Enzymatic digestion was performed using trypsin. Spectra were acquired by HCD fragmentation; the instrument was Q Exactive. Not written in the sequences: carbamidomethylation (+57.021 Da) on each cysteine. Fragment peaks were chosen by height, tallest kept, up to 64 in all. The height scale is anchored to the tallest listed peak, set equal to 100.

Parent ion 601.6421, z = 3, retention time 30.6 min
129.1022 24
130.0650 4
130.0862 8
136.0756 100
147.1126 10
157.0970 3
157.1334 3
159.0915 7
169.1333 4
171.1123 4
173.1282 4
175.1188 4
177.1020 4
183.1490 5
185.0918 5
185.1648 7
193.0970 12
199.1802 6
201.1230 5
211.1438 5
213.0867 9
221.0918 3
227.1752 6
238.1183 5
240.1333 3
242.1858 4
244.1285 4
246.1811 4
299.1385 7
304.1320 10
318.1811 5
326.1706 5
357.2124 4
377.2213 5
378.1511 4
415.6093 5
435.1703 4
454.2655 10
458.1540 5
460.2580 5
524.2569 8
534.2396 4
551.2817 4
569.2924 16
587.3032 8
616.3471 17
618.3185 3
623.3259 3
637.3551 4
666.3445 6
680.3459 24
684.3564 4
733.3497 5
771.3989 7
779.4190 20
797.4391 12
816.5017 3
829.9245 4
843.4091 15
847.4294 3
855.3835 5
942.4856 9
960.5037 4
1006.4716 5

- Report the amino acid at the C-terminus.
  Lysine [K].

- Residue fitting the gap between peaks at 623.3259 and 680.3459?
  The gap is 57.0200, which matches glycine (G), residue mass 57.0215.

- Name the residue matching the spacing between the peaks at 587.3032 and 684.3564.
  The interval measures 97.0532 and matches proline (P), residue mass 97.0528.

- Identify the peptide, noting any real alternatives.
  ETIKDPLYYGVM[Oxidation]MVK (0.95)

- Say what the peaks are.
  147.1126 y1; 246.1811 y2; 377.2213 y3; 524.2569 y4; 623.3259 y5; 680.3459 y6; 843.4091 y7; 1006.4716 y8; 587.3032 b5; 684.3564 b6; 797.4391 b7; 960.5037 b8; 129.1022 y1-18; 130.0862 y1-17; 460.2580 y4-64; 616.3471 y6-64; 213.0867 b2-18; 326.1706 b3-18; 454.2655 b4-18; 569.2924 b5-18; 666.3445 b6-18; 942.4856 b8-18; 157.0970 int(GV); 183.1490 int(PL-28); 193.0970 int(YG-28); 211.1438 int(PL); 221.0918 int(YG); 242.1858 int(IK); 244.1285 int(KD); 304.1320 int(GVM[Oxidation]); 357.2124 int(IKD); 378.1511 int(VM[Oxidation]M); 435.1703 int(GVM[Oxidation]M); 136.0756 imm Y

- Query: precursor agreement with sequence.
  The computed m/z is 601.6404; the error is therefore +2.8 ppm.

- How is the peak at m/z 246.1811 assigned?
  The annotation at m/z 246.1811 is y2, which stands for the last 2 residues (VK), charge 1+.